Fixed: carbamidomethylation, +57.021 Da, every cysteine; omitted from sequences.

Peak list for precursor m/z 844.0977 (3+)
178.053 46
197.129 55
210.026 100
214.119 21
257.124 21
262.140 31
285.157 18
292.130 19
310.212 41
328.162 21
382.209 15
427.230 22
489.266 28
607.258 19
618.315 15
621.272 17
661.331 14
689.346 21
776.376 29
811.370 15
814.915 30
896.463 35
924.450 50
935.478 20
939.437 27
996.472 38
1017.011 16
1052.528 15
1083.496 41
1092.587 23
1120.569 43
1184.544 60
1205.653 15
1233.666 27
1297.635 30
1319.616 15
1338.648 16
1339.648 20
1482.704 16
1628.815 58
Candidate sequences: none found

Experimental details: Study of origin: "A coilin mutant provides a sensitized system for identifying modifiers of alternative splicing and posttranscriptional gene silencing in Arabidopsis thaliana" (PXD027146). The sample was taken from Arabidopsis thaliana. Sample details: strain: Col-0; material: seedlings; time: 2 weeks old. The protein sample was treated with trypsin for digestion. For these measurements the instrument was Q Exactive and fragmentation was done by HCD.